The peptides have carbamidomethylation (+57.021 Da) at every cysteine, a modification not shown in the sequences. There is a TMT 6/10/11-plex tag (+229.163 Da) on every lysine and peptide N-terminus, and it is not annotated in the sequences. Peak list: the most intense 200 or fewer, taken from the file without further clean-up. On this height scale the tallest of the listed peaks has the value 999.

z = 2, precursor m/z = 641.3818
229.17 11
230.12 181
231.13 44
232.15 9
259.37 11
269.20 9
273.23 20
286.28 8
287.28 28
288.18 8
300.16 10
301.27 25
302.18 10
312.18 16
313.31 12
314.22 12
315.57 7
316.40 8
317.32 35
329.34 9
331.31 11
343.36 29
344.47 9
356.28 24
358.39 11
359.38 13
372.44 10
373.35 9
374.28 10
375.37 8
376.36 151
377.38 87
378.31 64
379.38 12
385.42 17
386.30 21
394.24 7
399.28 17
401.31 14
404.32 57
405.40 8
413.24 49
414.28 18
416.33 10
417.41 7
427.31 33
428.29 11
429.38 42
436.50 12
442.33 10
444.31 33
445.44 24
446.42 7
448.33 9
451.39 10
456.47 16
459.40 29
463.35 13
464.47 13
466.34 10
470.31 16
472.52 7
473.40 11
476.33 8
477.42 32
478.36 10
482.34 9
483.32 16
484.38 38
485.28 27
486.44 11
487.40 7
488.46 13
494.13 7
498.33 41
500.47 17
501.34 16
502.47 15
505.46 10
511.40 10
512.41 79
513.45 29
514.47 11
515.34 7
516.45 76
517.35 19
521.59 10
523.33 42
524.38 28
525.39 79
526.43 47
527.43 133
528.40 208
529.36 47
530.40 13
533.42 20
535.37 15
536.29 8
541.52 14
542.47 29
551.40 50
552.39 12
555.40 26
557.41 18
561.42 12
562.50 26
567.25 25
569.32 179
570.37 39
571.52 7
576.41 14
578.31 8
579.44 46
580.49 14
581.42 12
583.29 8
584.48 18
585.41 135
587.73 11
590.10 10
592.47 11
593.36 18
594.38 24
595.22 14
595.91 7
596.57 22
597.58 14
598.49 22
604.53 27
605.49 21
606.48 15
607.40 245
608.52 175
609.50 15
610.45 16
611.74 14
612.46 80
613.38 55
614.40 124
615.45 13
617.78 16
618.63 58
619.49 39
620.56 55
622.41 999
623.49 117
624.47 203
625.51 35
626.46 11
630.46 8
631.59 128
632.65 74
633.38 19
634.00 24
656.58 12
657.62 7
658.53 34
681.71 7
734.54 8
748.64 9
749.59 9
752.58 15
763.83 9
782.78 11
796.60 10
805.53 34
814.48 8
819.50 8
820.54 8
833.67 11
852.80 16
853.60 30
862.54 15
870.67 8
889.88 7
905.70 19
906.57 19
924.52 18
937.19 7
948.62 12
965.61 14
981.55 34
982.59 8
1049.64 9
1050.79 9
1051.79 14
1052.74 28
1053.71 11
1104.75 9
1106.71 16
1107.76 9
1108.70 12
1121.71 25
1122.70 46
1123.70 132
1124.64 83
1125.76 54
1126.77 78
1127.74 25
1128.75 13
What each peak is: 301.27 (b(1)), 376.36 (y(1)), 429.38 (b(2)), 459.40 (y(2)-H2O), 477.42 (y(2)), 478.36 (y(2) iso1), 512.41 (b(3)-H2O), 607.40 (y(3)-NH3), 624.47 (y(3)), 625.51 (y(3) iso1), 658.53 (b(4)), 805.53 (b(5)), 853.60 (y(5)), 981.55 (y(6)), 982.59 (y(6) iso1)
Leading candidate: AQTQFTK
Probability: 90%
Modified residues: only the fixed ones; Chemical formula: C52[13C]8H98N12[15N]2O16; Calculated monoisotopic mass: 1280.7494 Da; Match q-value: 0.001; Protein: Rieske domain-containing protein (Synpcc7942_2035, Q31LK4); Measured neutral mass: 1280.749 Da

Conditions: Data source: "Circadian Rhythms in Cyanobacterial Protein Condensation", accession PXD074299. Sample: Synechococcus elongatus PCC 7942 = FACHB-805. Recorded for this sample: strain: PCC 7942; time: dusk; extract: soluble supernatant fraction. Enzyme: trypsin. Acquired on Orbitrap Fusion Lumos with CID. Fragment tolerance: 0.5 m/z.